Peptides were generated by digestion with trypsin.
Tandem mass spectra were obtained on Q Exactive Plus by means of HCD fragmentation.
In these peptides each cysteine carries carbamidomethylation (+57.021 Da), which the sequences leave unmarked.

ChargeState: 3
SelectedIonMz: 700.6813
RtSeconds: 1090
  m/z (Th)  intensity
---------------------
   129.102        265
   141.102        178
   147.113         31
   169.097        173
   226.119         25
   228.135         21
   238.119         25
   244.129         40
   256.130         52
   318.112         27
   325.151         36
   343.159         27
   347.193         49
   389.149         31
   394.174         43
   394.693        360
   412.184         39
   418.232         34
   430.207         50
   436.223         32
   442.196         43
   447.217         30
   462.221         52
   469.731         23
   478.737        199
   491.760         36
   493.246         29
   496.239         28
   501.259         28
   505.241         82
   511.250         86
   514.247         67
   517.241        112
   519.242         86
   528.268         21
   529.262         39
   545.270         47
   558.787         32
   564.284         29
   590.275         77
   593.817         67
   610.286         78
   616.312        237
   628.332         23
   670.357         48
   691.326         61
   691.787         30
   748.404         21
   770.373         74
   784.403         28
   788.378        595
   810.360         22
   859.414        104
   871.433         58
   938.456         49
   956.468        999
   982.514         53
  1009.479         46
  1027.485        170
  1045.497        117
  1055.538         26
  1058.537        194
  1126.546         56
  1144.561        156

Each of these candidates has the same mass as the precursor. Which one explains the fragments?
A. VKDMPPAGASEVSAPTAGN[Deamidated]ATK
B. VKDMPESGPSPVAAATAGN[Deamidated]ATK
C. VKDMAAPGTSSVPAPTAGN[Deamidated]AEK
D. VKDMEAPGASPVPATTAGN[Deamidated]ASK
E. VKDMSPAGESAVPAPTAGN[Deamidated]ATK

Candidate C. Count the b and y ions that match: 1 for A, 1 for B, 21 for C, 1 for D and 2 for E.

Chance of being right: 98%
Assignments: 129.102 [y1-18]; 141.102 [internal-AP-28]; 147.113 [y1]; 169.097 [internal-AP]; 226.119 [internal-APG]; 238.119 [internal-PGT-18]; 244.129 [internal-KD]; 256.130 [internal-PGT]; 318.112 [internal-DMA]; 343.159 [internal-PGTS]; 347.193 [y3]; 389.149 [internal-DMAA]; 394.693 [y8^2+]; 430.207 [y9^2+]; 436.223 [b9^2+]; 442.196 [internal-PTAGN[Deamidated]]; 462.221 [y4]; 469.731 [y10-18^2+]; 478.737 [y10^2+]; 514.247 [b11-18^2+]; 519.242 [y5]; 528.268 [y11^2+]; 529.262 [internal-PGTSSV]; 545.270 [b5]; 564.284 [b12-17^2+]; 590.275 [y6]; 616.312 [b6]; 691.326 [y7]; 770.373 [b8]; 788.378 [y8]; 859.414 [y9]; 871.433 [b9]; 938.456 [y10-18]; 956.468 [y10]; 1027.485 [b11-18]; 1045.497 [b11]; 1055.538 [y11]; 1126.546 [b12-18]; 1144.561 [b12]